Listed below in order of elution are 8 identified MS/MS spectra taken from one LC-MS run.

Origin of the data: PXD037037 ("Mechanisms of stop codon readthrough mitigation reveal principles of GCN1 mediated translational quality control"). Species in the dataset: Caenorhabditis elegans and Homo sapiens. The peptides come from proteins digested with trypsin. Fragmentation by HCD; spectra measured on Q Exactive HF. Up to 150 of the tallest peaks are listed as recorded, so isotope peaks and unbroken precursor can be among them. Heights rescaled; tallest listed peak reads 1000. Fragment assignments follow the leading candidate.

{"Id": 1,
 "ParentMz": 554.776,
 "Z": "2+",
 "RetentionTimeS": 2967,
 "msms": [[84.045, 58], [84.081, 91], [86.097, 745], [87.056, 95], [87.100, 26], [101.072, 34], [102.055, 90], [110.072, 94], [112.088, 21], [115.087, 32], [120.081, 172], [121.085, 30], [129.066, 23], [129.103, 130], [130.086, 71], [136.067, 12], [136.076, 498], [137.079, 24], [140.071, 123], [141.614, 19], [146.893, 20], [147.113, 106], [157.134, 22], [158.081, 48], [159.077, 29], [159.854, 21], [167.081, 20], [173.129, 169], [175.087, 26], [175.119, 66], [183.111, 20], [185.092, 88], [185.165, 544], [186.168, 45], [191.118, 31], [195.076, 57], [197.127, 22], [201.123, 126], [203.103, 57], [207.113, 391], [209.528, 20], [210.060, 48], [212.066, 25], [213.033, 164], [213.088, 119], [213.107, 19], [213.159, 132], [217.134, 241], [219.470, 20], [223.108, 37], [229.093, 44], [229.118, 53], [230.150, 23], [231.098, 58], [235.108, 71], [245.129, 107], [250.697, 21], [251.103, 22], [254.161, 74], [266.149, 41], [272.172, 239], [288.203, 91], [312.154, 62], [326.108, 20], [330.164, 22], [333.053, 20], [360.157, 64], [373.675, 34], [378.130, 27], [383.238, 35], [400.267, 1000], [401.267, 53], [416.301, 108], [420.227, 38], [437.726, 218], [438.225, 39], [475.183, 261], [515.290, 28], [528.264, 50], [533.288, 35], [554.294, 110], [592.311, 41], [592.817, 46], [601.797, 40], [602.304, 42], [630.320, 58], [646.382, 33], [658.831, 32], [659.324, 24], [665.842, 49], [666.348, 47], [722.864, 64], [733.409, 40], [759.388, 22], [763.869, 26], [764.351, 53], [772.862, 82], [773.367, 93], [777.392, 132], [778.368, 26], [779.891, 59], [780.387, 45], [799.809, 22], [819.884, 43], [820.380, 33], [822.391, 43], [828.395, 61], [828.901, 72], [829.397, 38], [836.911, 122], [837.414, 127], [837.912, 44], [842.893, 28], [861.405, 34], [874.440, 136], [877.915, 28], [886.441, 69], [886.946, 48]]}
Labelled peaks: 400.267: y3; 136.076: Imm-Y; 207.113: a2; 475.183: internal PFDD; 437.726: y7++; 120.081: Imm-F; 874.440: y7; 777.392: y6; 129.103: y1-H2O; 147.113: y1; 84.081: Imm-K-NH3; 235.108: b2; 130.086: y1-NH3; 360.157: internal PFD; 630.320: y5; 401.267: y3 iso1; 438.225: y7++ iso1; 383.238: y3-NH3; 121.085: Imm-F iso1; 515.290: y4; 378.130: internal FDD; 137.079: Imm-Y iso1; 112.088: Imm-R-NH3
Matches:
1. AYPFDDPRK, probability 0.99

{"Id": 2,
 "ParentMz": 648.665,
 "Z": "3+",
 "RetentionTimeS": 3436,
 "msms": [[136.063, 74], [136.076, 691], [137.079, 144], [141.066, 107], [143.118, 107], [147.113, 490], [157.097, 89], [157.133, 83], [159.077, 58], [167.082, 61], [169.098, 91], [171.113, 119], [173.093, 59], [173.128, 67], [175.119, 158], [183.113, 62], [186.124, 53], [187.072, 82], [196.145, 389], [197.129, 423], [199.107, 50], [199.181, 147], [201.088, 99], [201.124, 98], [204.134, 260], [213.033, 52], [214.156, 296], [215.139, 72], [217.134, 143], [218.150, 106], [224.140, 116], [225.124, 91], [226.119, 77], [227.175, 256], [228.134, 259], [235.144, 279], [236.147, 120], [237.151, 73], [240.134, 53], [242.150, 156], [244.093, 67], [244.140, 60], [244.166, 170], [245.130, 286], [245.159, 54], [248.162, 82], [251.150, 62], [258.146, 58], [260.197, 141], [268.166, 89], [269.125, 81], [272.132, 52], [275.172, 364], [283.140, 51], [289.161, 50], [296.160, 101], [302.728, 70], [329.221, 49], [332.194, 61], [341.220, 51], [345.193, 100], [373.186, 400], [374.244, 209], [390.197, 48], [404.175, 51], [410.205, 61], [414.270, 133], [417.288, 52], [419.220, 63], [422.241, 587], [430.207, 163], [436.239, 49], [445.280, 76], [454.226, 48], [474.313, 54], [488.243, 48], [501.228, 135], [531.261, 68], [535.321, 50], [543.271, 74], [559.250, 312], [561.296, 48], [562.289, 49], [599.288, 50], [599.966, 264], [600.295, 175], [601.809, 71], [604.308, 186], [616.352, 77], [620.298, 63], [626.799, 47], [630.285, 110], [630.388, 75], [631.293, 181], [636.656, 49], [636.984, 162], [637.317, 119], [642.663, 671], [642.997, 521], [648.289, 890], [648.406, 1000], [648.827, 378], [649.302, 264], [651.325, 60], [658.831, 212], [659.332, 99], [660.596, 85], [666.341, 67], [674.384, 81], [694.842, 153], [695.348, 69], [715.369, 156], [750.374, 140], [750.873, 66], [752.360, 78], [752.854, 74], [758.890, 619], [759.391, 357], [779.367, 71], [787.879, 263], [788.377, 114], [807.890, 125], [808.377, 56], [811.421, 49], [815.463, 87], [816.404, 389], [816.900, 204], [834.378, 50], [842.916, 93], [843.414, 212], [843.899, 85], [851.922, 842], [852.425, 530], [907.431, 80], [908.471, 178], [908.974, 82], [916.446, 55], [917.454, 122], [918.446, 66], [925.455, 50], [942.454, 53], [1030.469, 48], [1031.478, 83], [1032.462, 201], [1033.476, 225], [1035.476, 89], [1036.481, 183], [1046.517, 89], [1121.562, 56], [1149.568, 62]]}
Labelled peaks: 851.922: y14++; 642.663: p-H2O+++; 758.890: y12++; 852.425: y14++ iso1; 642.997: p-H2O+++ iso1; 147.113: y1; 816.404: y13++; 759.391: y12++ iso1; 214.156: a2; 843.414: y14-NH3++; 658.831: y10++; 816.900: y13++ iso1; 908.471: y15++; 242.150: b2; 715.369: y11++; 750.374: y12-NH3++; 807.890: y13-NH3++; 224.140: b2-H2O; 296.160: b3-NH3; 659.332: y10++ iso1; 842.916: y14-H2O++; 225.124: b2-NH3; 1046.517: y8; 908.974: y15++ iso1; 674.384: y5; 601.809: y9++; 750.873: y12-NH3++ iso1; 410.205: b4-H2O; 258.146: y2-H2O; 561.296: y4; 626.799: b11-H2O++
Matches:
1. QLADSLNRENELEREK, probability 0.99

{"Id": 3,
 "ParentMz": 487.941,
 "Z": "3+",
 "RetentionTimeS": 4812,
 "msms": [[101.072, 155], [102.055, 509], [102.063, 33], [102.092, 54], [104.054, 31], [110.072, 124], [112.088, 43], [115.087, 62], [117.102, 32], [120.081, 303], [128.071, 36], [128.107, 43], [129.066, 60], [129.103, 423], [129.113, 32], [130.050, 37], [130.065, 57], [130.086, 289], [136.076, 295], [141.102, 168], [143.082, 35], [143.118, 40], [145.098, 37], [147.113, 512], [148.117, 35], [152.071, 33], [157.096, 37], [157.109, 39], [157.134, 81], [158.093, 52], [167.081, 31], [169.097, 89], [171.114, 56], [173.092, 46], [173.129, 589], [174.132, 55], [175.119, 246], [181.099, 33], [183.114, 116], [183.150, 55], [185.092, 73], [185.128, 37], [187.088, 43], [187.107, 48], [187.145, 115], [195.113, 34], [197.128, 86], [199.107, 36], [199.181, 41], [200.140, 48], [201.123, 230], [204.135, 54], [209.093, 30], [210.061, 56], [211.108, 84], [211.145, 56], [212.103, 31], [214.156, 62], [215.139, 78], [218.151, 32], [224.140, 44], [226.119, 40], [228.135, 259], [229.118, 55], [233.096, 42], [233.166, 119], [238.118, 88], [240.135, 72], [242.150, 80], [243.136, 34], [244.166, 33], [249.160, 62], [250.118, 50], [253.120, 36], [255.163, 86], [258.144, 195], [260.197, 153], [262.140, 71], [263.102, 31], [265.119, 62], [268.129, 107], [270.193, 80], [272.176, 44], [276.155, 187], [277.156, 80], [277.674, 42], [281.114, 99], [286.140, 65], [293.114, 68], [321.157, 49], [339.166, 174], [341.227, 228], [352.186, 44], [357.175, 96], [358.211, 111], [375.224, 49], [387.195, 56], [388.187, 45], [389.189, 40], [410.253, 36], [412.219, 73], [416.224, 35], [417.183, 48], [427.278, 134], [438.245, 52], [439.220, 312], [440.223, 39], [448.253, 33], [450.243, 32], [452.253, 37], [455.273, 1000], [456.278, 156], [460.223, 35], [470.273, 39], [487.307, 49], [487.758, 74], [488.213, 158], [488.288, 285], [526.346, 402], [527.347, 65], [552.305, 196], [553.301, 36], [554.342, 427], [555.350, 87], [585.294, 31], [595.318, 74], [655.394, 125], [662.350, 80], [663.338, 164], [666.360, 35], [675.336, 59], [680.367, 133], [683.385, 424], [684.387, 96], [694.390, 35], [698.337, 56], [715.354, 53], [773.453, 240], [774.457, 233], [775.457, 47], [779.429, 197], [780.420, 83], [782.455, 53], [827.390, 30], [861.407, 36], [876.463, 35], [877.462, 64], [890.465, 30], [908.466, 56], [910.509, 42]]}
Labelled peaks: 455.273: b4; 147.113: y1; 102.055: Imm-E; 554.342: b5; 683.385: b6; 129.103: y1-H2O; 526.346: a5; 439.220: y3; 136.076: Imm-Y; 130.086: y1-NH3; 341.227: b3; 779.429: y6; 552.305: y4; 258.144: y2-H2O; 276.155: y2; 339.166: internal EVQ-H2O; 663.338: y5-NH3; 456.278: b4 iso1; 101.072: Imm-Q; 427.278: a4; 680.367: y5; 655.394: a6; 684.387: b6 iso1; 357.175: internal EVQ; 555.350: b5 iso1; 211.108: y3-H2O++; 662.350: y5-H2O; 270.193: b2; 277.156: y2 iso1; 527.347: a5 iso1; 130.065: y2-NH3++; 908.466: y7; 782.455: b7; 438.245: b4-NH3; 112.088: Imm-R-NH3; 910.509: b8; 277.674: b5++; 440.223: y3 iso1; 666.360: b6-NH3; 148.117: y1 iso1; 129.113: a1; 890.465: y7-H2O
Matches:
1. RLANVEVQLYEK, probability 0.99

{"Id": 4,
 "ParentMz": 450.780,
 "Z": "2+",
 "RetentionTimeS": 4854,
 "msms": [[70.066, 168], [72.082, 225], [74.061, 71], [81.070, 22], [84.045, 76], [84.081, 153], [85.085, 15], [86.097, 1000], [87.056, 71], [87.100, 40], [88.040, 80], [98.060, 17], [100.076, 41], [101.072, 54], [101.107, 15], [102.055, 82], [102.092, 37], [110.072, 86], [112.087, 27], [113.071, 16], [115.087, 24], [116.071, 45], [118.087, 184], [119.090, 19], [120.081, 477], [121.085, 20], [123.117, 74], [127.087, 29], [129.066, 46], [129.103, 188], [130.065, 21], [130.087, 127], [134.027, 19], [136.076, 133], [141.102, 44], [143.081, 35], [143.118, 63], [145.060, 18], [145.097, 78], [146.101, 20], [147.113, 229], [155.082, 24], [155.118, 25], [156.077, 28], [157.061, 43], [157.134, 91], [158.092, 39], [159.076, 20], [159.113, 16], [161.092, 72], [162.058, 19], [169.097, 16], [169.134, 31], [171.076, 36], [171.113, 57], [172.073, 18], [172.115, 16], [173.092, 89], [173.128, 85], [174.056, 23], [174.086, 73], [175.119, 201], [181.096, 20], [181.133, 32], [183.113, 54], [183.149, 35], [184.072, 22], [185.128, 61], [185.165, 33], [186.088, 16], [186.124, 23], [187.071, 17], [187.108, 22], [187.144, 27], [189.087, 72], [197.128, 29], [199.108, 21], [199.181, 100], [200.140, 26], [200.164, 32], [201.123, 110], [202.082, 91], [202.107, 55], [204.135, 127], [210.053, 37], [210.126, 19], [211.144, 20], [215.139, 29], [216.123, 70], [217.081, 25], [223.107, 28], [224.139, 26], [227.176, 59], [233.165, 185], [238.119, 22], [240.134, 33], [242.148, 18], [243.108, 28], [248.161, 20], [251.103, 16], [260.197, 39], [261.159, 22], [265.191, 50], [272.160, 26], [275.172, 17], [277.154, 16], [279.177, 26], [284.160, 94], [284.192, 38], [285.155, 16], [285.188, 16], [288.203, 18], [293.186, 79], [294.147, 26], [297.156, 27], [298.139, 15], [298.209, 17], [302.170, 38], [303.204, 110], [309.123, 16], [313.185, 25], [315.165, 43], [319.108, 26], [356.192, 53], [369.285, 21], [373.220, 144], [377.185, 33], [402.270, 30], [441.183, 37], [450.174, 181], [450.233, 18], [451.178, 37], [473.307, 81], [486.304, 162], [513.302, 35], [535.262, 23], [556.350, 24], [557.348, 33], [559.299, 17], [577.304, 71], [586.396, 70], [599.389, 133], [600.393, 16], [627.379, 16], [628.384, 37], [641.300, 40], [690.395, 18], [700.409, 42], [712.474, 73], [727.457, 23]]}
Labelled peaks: 86.097: Imm-L/I; 147.113: y1; 72.082: Imm-V; 129.103: y1-H2O; 84.081: Imm-K-NH3; 130.087: y1-NH3; 204.135: y2; 303.204: y3; 202.082: b2; 473.307: y5; 174.086: a2; 87.056: a1; 586.396: y6; 315.165: b3; 87.100: Imm-L/I iso1; 402.270: y4; 297.156: b3-H2O; 186.124: y2-H2O; 184.072: b2-H2O; 187.108: y2-NH3; 285.188: y6-NH3++; 298.139: b3-NH3; 101.107: Imm-K; 85.085: Imm-K-NH3 iso1
Matches:
1. NSLIAVVGK, probability 0.99

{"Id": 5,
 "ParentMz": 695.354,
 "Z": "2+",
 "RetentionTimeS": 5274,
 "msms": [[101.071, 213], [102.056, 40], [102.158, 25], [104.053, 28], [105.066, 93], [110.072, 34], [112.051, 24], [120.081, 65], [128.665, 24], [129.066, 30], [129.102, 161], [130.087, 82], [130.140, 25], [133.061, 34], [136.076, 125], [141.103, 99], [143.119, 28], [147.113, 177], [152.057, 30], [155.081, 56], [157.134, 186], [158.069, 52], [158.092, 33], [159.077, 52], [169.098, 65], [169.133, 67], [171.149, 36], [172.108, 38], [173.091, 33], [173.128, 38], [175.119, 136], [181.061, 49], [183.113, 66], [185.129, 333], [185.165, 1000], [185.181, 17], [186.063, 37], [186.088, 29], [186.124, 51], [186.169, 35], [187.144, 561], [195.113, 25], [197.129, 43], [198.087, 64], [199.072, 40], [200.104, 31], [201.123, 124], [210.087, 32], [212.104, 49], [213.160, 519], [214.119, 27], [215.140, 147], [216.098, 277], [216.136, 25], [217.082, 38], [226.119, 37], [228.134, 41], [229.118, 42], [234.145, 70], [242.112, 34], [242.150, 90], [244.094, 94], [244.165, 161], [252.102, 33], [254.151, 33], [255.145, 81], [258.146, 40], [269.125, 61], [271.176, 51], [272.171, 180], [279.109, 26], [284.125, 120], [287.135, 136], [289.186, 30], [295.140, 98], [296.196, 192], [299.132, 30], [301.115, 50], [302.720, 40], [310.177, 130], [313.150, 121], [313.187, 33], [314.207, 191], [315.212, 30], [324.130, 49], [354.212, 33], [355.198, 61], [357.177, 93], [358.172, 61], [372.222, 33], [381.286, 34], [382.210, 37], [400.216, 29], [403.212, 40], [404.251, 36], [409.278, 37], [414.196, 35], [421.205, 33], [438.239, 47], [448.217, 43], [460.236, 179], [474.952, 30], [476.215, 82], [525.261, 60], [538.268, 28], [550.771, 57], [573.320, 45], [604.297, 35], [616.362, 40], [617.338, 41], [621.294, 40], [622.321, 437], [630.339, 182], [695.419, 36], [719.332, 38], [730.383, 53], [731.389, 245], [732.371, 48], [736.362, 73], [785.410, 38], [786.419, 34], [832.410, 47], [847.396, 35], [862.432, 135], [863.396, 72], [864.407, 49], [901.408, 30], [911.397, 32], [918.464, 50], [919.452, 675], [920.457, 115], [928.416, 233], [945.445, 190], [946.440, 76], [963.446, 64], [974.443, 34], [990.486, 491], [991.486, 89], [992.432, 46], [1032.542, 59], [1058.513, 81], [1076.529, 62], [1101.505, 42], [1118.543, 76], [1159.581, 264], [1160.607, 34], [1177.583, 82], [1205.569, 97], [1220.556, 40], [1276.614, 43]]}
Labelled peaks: 919.452: y9; 990.486: y10; 185.129: b2; 731.389: y7; 101.071: Imm-Q; 157.134: a2; 630.339: y6; 272.171: y2; 460.236: y4; 244.165: a3; 175.119: y1; 287.135: internal ASQ; 862.432: y8; 920.457: y9 iso1; 1205.569: y12; 991.486: y10 iso1; 255.145: y2-NH3; 1118.543: b12; 358.172: internal ASQA; 269.125: internal ASQ-H2O; 550.771: y11-H2O++; 573.320: y5; 1276.614: y13; 1101.505: b12-NH3; 228.134: internal GIG; 403.212: y3; 382.210: b4-H2O; 372.222: a4; 254.151: b3-H2O; 158.092: y1-NH3; 400.216: b4; 104.053: Imm-M
Matches:
1. LASQAGMTGIGMPR, probability 0.99

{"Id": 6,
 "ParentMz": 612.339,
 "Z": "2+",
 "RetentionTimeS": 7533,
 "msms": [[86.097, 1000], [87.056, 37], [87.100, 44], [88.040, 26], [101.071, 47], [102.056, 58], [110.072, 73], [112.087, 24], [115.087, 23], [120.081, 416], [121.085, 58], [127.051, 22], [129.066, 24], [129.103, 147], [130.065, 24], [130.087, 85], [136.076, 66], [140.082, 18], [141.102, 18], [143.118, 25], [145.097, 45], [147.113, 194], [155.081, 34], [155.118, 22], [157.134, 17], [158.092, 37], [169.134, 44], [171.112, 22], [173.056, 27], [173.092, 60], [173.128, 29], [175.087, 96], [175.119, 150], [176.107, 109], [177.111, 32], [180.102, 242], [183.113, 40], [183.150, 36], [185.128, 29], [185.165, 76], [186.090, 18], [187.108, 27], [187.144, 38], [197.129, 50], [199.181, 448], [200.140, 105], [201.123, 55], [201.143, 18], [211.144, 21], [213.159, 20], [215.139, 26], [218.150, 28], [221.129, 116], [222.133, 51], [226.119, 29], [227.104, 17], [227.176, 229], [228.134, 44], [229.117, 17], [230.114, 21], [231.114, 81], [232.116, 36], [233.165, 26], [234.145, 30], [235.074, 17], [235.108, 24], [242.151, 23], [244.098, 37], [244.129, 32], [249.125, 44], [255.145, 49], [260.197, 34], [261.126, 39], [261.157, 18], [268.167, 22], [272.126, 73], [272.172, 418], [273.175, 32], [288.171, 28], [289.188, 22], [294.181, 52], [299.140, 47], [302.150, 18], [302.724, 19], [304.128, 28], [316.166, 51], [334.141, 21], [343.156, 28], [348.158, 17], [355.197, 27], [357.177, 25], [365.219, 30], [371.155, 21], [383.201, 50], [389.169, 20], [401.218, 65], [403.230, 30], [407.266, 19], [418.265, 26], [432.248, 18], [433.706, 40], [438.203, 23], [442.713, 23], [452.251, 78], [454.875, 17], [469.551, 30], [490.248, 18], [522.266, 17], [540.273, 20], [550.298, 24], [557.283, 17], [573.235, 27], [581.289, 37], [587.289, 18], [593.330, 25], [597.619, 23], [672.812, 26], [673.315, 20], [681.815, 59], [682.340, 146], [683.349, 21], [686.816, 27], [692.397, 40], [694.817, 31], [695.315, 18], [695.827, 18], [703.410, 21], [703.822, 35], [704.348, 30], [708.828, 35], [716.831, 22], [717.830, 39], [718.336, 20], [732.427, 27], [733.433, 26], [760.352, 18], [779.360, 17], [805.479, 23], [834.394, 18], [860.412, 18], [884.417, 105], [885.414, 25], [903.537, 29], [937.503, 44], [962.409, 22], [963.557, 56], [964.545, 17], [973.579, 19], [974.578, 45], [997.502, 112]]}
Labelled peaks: 86.097: Imm-L/I; 120.081: Imm-F; 147.113: y1; 129.103: y1-H2O; 130.087: y1-NH3; 102.056: Imm-E; 121.085: Imm-F iso1; 963.557: y9; 197.129: b2-CH4SO; 87.100: Imm-L/I iso1; 692.397: y6; 261.126: b2; 260.197: y2; 355.197: b4-CH4SO; 593.330: y5; 805.479: y7; 334.141: internal GEF; 407.266: y3; 348.158: b3
Matches:
1. LM[Oxidation]SAIVGEFIK, probability 0.95

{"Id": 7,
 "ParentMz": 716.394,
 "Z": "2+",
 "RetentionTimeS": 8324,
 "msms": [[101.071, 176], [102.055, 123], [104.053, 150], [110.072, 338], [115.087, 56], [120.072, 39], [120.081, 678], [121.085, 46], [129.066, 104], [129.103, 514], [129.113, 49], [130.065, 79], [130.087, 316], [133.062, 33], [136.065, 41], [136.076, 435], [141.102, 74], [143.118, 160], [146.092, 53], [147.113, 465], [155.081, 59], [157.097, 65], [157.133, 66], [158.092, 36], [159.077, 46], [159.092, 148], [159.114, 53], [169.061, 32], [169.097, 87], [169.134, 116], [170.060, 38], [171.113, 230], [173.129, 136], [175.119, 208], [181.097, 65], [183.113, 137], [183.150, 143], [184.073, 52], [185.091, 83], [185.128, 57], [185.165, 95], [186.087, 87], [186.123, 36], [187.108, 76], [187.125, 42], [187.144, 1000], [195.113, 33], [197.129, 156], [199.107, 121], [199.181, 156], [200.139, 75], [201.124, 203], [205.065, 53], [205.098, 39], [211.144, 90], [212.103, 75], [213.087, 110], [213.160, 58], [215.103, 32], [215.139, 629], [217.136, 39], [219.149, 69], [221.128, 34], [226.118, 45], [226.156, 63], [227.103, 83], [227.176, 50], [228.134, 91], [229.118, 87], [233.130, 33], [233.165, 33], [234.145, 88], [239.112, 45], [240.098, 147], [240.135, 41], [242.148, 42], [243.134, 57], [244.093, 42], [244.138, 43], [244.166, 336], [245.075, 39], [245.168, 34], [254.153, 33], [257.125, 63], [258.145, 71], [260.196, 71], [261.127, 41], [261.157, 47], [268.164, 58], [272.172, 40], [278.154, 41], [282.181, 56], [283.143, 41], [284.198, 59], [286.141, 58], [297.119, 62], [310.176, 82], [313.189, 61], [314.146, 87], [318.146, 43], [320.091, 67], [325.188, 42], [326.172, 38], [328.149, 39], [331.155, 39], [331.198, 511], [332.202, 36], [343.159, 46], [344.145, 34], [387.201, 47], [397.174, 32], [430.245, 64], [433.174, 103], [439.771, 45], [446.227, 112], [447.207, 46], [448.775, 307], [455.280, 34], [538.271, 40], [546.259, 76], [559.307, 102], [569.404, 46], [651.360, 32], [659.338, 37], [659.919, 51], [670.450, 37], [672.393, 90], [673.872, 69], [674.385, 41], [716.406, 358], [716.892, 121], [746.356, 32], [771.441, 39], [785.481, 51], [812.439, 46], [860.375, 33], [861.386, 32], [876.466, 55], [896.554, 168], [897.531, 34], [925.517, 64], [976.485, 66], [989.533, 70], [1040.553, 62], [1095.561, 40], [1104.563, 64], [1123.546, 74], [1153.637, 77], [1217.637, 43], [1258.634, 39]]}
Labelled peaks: 187.144: a2; 215.139: b2; 129.103: y1-H2O; 331.198: y3; 147.113: y1; 130.087: y1-NH3; 197.129: b2-H2O; 104.053: Imm-M; 446.227: y4; 433.174: internal LDGM[Oxidation]; 559.307: y5; 672.393: y6; 234.145: y2; 989.533: y9; 320.091: internal DGM[Oxidation]; 1104.563: y10; 313.189: y3-H2O; 286.141: internal LDG; 785.481: y7; 1217.637: y11; 326.172: internal LDP; 332.202: y3 iso1
Matches:
1. TLLDGM[Oxidation]LILDPSK, probability 0.99

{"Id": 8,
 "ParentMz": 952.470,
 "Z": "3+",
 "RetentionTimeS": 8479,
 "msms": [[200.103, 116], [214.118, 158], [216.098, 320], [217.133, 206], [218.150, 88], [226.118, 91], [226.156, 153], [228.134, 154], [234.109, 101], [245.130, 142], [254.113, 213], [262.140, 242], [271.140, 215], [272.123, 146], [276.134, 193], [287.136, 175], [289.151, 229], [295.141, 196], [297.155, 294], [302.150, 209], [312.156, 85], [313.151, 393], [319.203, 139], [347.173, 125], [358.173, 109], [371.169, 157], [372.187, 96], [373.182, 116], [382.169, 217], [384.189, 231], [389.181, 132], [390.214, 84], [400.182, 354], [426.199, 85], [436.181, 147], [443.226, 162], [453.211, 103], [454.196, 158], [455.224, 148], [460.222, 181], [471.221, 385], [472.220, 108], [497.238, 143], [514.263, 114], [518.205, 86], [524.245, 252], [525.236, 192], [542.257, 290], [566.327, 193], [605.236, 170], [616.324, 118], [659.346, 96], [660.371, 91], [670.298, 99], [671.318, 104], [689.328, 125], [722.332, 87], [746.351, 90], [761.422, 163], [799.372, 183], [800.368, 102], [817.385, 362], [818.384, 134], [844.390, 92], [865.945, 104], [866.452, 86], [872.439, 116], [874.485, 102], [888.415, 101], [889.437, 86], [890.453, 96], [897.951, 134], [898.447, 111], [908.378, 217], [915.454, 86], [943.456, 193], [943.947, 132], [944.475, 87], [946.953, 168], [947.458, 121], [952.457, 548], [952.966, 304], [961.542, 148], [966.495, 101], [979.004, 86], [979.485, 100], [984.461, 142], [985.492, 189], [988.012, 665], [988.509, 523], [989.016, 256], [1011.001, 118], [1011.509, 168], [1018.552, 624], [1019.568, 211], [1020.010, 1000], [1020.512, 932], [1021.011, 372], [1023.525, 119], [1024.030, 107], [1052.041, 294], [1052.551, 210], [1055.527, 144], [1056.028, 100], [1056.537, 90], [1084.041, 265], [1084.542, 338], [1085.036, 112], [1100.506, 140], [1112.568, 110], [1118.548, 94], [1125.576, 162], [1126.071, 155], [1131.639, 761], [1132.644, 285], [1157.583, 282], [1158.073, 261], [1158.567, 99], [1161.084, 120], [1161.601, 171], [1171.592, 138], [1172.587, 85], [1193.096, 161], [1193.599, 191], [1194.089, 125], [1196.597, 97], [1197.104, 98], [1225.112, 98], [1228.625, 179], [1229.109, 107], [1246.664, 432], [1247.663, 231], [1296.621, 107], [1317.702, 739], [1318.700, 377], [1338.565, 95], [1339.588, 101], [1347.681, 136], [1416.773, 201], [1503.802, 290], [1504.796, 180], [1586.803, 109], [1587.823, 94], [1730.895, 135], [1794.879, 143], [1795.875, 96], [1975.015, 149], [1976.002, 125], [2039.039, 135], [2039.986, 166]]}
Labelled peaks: 1020.010: y19++; 1020.512: y19++ iso1; 1131.639: y10; 1317.702: y12; 988.012: y19-CH4SO++; 1018.552: y9; 988.509: y19-CH4SO++ iso1; 1246.664: y11; 313.151: internal PSQ; 471.221: b5; 1318.700: y12 iso1; 1021.011: y19++ iso2; 817.385: b9; 400.182: b4; 1084.542: y21++ iso1; 216.098: internal SQ; 1052.041: y21-CH4SO++; 542.257: b6; 1503.802: y14; 1132.644: y10 iso1; 1157.583: y22++; 1084.041: y21++; 989.016: y19-CH4SO++ iso2; 524.245: b6-H2O; 262.140: y2; 384.189: internal PSQA; 1247.663: y11 iso1; 382.169: b4-H2O; 271.140: internal QAA; 254.113: b3-H2O; 1052.551: y21-CH4SO++ iso1; 302.150: internal PFG; 217.133: internal PF-CO; 1416.773: y13; 295.141: internal PSQ-H2O; 566.327: y10++; 276.134: internal AFG; 525.236: b6-NH3; 1193.599: y23++ iso1; 799.372: b9-H2O; 1504.796: y14 iso1; 1228.625: y24++; 287.136: internal SQA; 1011.509: y19-NH3++; 761.422: y6; 1125.576: y22-CH4SO++; 443.226: a5; 1193.096: y23++; 454.196: b5-NH3; 1126.071: y22-CH4SO++ iso1; 1975.015: y19-CH4SO; 455.224: internal PSQAA; 961.542: y8; 272.123: b3; 1055.527: y20++; 1794.879: y17; 245.130: internal PF; 1100.506: b12-H2O; 2039.039: y19; 1730.895: y17-CH4SO; 897.951: y17++; 818.384: b9 iso1; 389.181: internal PFGS; 347.173: internal AAFG; 1976.002: y19-CH4SO iso1; 689.328: b7; 1023.525: y20-CH4SO++; 1011.001: y19-H2O++; 200.103: internal QA; 514.263: a6; 1085.036: y21++ iso2; 898.447: y17++ iso1; 358.173: internal SQAA; 472.220: b5 iso1; 1024.030: y20-CH4SO++ iso1; 671.318: b7-H2O; 865.945: y17-CH4SO++; 453.211: b5-H2O; 800.368: b9-H2O iso1; 1056.028: y20++ iso1; 372.187: a4; 1795.875: y17 iso1; 659.346: y12++; 226.118: internal GAP; 660.371: y5; 1056.537: y20++ iso2; 746.351: b8; 866.452: y17-CH4SO++ iso1; 889.437: y17-NH3++
Matches:
1. SPSQAAFGAPFGSM[Oxidation]SVADLGSLTRLEDK, probability 0.99